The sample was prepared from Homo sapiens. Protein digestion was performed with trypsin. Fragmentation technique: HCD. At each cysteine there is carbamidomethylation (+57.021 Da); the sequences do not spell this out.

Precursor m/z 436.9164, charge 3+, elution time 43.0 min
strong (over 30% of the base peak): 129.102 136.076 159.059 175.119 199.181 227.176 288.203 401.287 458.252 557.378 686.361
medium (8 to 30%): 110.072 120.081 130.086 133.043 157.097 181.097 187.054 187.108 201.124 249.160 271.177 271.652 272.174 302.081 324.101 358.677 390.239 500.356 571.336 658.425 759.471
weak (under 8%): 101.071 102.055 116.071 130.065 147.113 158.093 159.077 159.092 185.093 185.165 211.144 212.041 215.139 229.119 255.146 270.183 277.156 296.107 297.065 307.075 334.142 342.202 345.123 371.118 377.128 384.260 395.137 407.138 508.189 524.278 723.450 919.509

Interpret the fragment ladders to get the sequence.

The precursor appears at m/z 436.9164 with charge 3+; its neutral mass is 1307.727 Da.

Reading the y ions from the C-terminus, with water plus a proton (19.018) as the start:
y1 175.119: +156.101 = R
y2 288.203: +113.084 = L/I
y3 401.287: +113.084 = L/I
y4 500.356: +99.069 = V
y5 557.378: +57.022 = G
y6 658.425: +101.047 = T
y7 759.471: +101.046 = T
y8 919.509: +160.038 = C(+57.02)
Between the last y ion and the whole peptide (MH+): 389.23 = an unassigned stretch

b ladder (N-terminus first), start = proton (1.007):
b2 227.176: +226.169 = tentatively L/I + L/I
b3 390.239: +163.063 = Y

Sequence with mass gaps: [gap 226.169]YCTTGVLLR. L is written for L/I.

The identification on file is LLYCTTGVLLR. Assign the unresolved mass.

LL accounts for the 226.169 gap (calc. 226.168).
Whole peptide: calculated 1307.727 Da, measured 1307.727.

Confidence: 0.99
Peak identities: 175.12: y1; 288.20: y2; 401.29: y3; 500.36: y4; 557.38: y5; 658.43: y6; 759.47: y7; 919.51: y8; 227.18: b2; 390.24: b3; 158.09: y1-NH3; 271.18: y2-NH3; 384.26: y3-NH3; 199.18: a2; 129.10: internal GV-CO; 157.10: internal GV; 159.08: internal TG; 249.16: internal LY-CO; 270.18: internal GVL; 277.16: internal LY; 296.11: internal YC-CO; 324.10: internal YC; 133.04: imm. C(cam); 136.08: imm. Y